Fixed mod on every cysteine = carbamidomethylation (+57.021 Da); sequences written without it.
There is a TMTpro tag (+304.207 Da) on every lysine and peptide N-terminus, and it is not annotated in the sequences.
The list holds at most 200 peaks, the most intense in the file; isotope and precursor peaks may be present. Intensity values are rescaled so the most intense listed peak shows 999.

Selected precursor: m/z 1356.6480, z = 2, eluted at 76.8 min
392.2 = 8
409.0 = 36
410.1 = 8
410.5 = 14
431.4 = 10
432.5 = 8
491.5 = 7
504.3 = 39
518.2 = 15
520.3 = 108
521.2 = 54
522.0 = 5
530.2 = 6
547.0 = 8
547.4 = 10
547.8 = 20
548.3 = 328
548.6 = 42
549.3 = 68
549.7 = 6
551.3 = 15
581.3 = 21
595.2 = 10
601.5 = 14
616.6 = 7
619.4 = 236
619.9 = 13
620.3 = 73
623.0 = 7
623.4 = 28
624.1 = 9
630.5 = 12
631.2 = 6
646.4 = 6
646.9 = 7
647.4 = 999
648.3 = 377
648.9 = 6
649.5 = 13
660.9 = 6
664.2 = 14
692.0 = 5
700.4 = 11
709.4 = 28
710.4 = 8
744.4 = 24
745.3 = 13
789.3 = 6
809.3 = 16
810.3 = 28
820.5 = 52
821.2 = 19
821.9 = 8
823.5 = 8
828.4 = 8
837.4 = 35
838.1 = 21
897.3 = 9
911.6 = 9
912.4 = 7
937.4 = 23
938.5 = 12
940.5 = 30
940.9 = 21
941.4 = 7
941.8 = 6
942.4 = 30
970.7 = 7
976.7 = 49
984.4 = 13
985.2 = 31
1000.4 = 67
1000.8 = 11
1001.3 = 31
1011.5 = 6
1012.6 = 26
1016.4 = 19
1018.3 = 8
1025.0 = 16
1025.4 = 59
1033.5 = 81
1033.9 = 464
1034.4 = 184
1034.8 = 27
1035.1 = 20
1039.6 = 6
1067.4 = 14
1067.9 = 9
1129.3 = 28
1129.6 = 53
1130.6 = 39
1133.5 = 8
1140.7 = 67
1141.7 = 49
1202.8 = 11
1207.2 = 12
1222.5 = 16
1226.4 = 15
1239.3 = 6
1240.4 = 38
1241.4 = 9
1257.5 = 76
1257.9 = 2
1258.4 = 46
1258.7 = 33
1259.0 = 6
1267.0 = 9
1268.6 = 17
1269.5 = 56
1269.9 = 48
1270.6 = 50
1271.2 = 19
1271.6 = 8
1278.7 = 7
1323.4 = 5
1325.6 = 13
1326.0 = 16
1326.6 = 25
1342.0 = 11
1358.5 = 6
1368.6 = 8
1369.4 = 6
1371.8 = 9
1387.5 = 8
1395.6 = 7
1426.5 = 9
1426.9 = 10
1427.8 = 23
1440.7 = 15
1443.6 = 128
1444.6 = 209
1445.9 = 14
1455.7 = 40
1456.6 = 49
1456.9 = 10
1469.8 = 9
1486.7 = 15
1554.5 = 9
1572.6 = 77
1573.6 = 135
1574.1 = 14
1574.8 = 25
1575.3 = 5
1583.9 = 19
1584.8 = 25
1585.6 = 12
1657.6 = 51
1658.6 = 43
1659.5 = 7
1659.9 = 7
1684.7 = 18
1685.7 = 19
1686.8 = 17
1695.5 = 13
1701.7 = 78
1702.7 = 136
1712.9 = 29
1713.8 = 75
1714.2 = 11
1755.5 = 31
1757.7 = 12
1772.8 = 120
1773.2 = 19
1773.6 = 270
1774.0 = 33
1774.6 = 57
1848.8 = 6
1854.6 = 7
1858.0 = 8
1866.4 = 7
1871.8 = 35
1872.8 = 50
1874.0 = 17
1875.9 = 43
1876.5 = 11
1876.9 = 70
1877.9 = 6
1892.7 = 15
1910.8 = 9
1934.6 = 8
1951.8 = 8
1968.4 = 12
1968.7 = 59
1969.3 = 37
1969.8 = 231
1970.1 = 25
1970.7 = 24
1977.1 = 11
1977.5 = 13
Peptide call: GWVPPVAEEGEQEYQQGDSFR (prob. 99%)
Calculated monoisotopic mass: 2711.2788 Da
Matched intensity: 48%
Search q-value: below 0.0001
Protein's organism: Streptomyces formicae
Neutral mass: 2711.281 Da
Order not shown by the fragments: G1-W2, G17-R21
Fragment ions:
  581.3 y5
  709.4 y6
  837.4 y7
  1000.4 y8
  1129.6 y9
  1257.5 y10
  1443.6 y12
  1572.6 y13
  1701.7 y14
  1772.8 y15
  1871.8 y16
  1033.9 y18++
  548.3 b2
  647.4 b3
  744.4 b4
  940.5 b6
  1140.7 b8
  1326.6 b10
  1455.7 b11
  1712.9 b13
  1875.9 b14
  520.3 a2
  619.4 a3
  1427.8 a11
  648.3 b3 M+1
  710.4 y6 M+1
  745.3 b4 M+1
  1130.6 y9 M+1
  1141.7 b8 M+1
  1872.8 y16 M+1

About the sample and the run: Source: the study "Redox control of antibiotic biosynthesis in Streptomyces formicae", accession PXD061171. The sample material stems from Streptomyces formicae. Experimental condition: material: whole-cell biomass; medium: SFM agar; time: 5 days growth. The protein sample was treated with trypsin for digestion. Instrument: Orbitrap Eclipse, CID. Fragment m/z values are accurate only to about 0.5.